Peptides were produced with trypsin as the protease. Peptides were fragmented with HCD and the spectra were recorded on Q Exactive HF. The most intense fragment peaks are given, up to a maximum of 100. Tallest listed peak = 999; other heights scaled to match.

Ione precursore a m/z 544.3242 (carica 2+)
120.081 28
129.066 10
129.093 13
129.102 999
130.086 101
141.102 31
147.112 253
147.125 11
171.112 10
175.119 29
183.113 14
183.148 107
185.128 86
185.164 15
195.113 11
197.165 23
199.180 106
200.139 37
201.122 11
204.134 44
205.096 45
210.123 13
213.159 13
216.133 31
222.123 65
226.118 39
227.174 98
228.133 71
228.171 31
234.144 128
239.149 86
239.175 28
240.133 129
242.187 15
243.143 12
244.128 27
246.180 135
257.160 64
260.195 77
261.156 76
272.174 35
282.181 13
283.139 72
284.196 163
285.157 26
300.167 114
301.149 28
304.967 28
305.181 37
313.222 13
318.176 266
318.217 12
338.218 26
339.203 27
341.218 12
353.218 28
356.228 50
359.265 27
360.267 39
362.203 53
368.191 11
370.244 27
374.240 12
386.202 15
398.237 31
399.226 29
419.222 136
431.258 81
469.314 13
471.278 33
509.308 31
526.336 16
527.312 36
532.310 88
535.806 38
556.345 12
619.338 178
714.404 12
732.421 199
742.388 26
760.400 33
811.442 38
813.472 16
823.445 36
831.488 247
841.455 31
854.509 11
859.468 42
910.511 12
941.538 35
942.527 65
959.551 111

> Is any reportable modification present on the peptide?
No modification to report.

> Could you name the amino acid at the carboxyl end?
Lysine, written K.

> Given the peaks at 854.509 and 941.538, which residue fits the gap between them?
The gap amounts to 87.029; the matching residue is serine (S) at residue mass 87.032.

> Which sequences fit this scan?
KQVLSLGGASK
Probability correct: 0.99

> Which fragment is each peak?
129.102 is y1-H2O | 130.086 is y1-NH3 | 147.112 is y1 | 216.133 is y2-H2O | 228.133 is int LGG | 234.144 is y2 | 239.149 is b2-H2O | 240.133 is b2-NH3 | 257.160 is b2 | 305.181 is y3 | 338.218 is b3-H2O | 339.203 is b3-NH3 | 341.218 is int QVL | 356.228 is b3 | 362.203 is y4 | 419.222 is y5 | 469.314 is b4 | 471.278 is b10++ | 532.310 is y6 | 535.806 is precursor-NH3++ | 556.345 is b5 | 619.338 is y7 | 714.404 is y8-H2O | 732.421 is y8 | 813.472 is y9-H2O | 831.488 is y9 | 854.509 is b9 | 941.538 is b10 | 942.527 is y10-NH3 | 959.551 is y10

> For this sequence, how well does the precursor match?
m/z (calc) = 544.3271; error = -5.4 ppm.